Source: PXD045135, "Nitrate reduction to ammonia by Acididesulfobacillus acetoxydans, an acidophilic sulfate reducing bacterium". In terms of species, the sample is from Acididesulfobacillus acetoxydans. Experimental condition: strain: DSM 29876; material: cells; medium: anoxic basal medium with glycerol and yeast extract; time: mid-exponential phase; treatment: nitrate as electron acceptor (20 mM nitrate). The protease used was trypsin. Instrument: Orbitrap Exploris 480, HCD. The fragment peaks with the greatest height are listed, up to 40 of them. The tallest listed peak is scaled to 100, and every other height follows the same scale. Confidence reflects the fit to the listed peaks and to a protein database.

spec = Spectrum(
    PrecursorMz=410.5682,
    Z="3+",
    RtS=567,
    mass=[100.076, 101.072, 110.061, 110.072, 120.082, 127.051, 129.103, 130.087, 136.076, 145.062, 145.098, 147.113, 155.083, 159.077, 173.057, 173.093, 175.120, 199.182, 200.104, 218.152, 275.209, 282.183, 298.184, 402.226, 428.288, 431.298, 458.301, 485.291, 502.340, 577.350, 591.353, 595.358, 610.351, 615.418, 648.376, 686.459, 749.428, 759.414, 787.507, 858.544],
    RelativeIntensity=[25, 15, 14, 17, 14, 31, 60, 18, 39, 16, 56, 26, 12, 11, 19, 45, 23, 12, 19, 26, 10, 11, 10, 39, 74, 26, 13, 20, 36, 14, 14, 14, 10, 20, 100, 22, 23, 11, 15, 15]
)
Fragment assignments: 101.072 imm. Q; 129.103 y1-H2O; 130.087 y1-NH3; 145.062 a2; 147.113 y1; 173.057 b2; 275.209 y2; 431.298 y4; 485.291 y10-NH3(2+); 502.340 y5; 615.418 y6; 686.459 y7; 787.507 y8; 858.544 y9
Candidate peptides:
1. GDAQATALAGVKK - confident
Molecular formula: C52H92N16O18; Monoisotopic mass: 1228.6776 Da; Share of listed intensity explained: 32%; Cleavages seen: 9 of 12; Taxon: Acididesulfobacillus acetoxydans; Stretches of unproven order: G1-D2, A3-Q4, G10-V11